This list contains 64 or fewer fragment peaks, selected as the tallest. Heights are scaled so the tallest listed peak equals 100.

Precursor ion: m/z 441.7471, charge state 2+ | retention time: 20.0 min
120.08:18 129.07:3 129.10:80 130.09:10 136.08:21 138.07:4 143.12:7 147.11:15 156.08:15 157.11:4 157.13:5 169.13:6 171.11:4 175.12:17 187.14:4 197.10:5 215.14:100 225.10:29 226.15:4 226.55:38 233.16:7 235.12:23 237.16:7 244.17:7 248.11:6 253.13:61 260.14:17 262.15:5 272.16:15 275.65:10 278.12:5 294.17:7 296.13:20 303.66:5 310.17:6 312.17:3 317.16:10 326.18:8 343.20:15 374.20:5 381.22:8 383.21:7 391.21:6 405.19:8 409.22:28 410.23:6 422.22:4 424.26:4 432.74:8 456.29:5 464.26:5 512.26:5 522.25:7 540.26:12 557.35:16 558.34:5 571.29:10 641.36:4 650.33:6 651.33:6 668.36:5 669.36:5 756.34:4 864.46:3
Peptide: HSAIMKPV
Confidence: confident
PTMs: none; Calculated monoisotopic mass: 881.4793 Da; Mass error: +0.4 ppm; Taxon: Fervidobacterium changbaicum; Cleavage: one end was not made by the enzyme; Order not fixed by the main ion series: H1-S2
Peak labels:
* 197.10 = a2
* 215.14 = y2
* 225.10 = b2
* 272.16 = int SAI
* 278.12 = b3-18
* 296.13 = b3
* 374.20 = b7-18^2+
* 381.22 = a4
* 383.21 = b7^2+
* 391.21 = b4-18
* 409.22 = b4
* 512.26 = a5
* 522.25 = b5-18
* 540.26 = b5
* 641.36 = y6-17
* 651.33 = b6-17
* 668.36 = b6

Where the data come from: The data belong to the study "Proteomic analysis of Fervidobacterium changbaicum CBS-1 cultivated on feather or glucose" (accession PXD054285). Sample: Fervidobacterium changbaicum. Conditions of this sample: strain: CBS-1; genome: CP026721. The digesting enzyme was trypsin. Data acquired on Orbitrap Exploris 480.